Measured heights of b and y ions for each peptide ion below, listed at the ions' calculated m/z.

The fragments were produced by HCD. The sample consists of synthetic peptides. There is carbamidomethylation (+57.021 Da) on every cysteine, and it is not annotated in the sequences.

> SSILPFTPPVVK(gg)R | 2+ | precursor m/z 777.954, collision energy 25
175.119	1	y1
288.155	36	b3
401.239	19	b4
405.253	6	y6^2
417.257	2	y2
455.777	3	y7^2
498.292	1	b5
516.325	2	y3
577.838	72	y9^2
634.380	17	y10^2
645.361	3	b6
712.446	2	y5
746.408	10	b7
809.499	56	y6
910.547	13	y7
1057.615	7	y8
1138.651	1	b11
1154.668	100	y9
1267.752	2	y10

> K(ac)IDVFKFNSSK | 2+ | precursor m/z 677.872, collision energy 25
147.113	10	y1
234.145	10	y2
284.197	30	b2
321.177	7	y3
399.224	30	b3
435.220	8	y4
498.292	14	b4
536.277	21	y9^2
582.288	16	y5
592.819	5	y10^2
645.361	10	b5
710.383	18	y6
773.456	2	b6
857.452	41	y7
920.524	6	b7
956.520	20	y8
1034.567	6	b8
1071.547	100	y9
1121.599	4	b9
1184.631	8	y10
1208.631	7	b10

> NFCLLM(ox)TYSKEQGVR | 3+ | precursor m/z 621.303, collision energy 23
175.119	2	y1
262.119	20	b2
331.209	1	y3
422.149	9	b3
459.267	2	y4
534.278	8	y9^2
535.233	2	b4
588.310	2	y5
607.795	13	y10^2
664.337	23	y11^2
720.879	37	y12^2
800.895	100	y13^2
803.437	2	y7
874.429	8	y14^2

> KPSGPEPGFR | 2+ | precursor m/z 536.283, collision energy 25
226.155	25	b2
472.235	100	y9^2
476.262	25	y4
846.410	50	y8
943.463	50	y9

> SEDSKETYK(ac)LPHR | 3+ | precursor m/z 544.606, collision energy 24
175.119	5	y1
205.119	16	y3^2
217.082	25	b2
261.661	5	y4^2
312.178	3	y2
332.109	5	b3
346.714	6	y5^2
409.231	82	y3
428.245	4	y6^2
478.769	2	y7^2
522.315	24	y4
543.291	3	y8^2
547.236	5	b5
555.751	32	b9^2
607.338	7	y9^2
612.293	7	b10^2
650.854	22	y10^2
676.278	2	b6
692.420	12	y5
708.367	100	y11^2
729.349	6	b12^2
772.889	7	y12^2
777.326	7	b7
855.484	3	y6
940.389	8	b8
956.531	3	y7
1085.574	2	y8
1110.495	13	b9
1223.579	5	b10

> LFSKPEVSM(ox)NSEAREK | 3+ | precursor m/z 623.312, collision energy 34
147.113	8	y1
261.160	22	b2
276.155	2	y2
348.192	6	b3
360.188	3	y6^2
417.209	3	y7^2
432.257	4	y3
476.287	2	b4
490.727	5	y8^2
503.294	25	y4
534.243	9	y9^2
583.777	7	y10^2
632.336	21	y5
648.298	3	y11^2
696.825	100	y12^2
702.382	7	b6
719.368	25	y6
760.872	11	y13^2
801.451	8	b7
804.388	36	y14^2
833.411	32	y7
877.923	19	y15^2
888.483	5	b8
980.447	6	y8
1067.479	16	y9
1166.547	6	y10
1295.590	2	y11
1392.642	12	y12

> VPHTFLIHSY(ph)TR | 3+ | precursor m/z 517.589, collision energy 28
175.119	9	y1
197.128	18	b2
334.187	9	b3
372.147	66	y5^2
428.689	9	y6^2
485.231	25	y7^2
519.196	11	y3
558.766	23	y8^2
606.228	91	y4
609.289	100	y9^2
677.819	100	y10^2
695.388	9	b6
726.345	25	y11^2
743.287	57	y5
808.472	9	b7
856.371	16	y6
969.455	9	y7
1116.524	9	y8
1217.571	7	y9

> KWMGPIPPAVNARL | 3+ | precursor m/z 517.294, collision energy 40
132.102	6	y1
288.203	2	y2
300.652	2	b5^2
315.182	2	b2
359.240	3	y3
370.724	31	y7^2
419.251	43	y8^2
446.222	4	b3
473.283	13	y4
503.243	32	b4
572.352	18	y5
600.296	6	b5
643.389	28	y6
713.380	27	b6
740.441	100	y7
837.494	21	y8

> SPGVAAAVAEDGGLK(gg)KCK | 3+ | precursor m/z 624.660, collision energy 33
147.113	17	y1
185.092	33	b2
242.114	71	b3
307.143	23	y2
341.182	21	b4
412.219	10	b5
424.245	4	y6^2
435.238	17	y3
452.755	23	y7^2
510.269	9	y8^2
554.293	9	b7
574.790	10	y9^2
610.309	41	y10^2
653.362	6	b8
659.843	26	y11^2
677.376	19	y4
695.361	39	y12^2
730.880	53	y13^2
766.398	100	y14^2
790.460	6	y5
815.933	10	y15^2
844.443	52	y16^2
847.482	10	y6
904.503	41	y7
1019.530	37	y8
1148.573	26	y9
1219.610	55	y10
1318.678	12	y11
1389.715	7	y12

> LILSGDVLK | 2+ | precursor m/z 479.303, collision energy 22
227.175	41	b2
340.259	4	b3
366.219	4	y7^2
422.761	2	y8^2
531.314	4	y5
618.346	19	y6
731.430	100	y7
844.514	4	y8

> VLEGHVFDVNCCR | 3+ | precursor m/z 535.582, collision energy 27
175.119	11	y1
213.160	20	b2
248.094	3	y3^2
305.115	4	y4^2
335.150	2	y2
449.227	5	b8^2
495.180	14	y3
536.283	100	b5
603.761	8	y9^2
609.223	22	y4
632.271	10	y10^2
635.351	3	b6
696.793	48	y11^2
708.292	6	y5
753.335	32	y12^2
823.319	7	y6
897.446	14	b8
970.387	14	y7
996.515	4	b9
1069.455	6	y8

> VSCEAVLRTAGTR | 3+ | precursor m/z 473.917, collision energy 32
175.119	8	y1
187.108	5	b2
276.167	1	y2
333.188	1	y3
387.733	3	y7^2
404.225	1	y4
437.267	5	y8^2
472.785	19	y9^2
505.273	3	y5
537.307	23	y10^2
617.322	54	y11^2
660.838	100	y12^2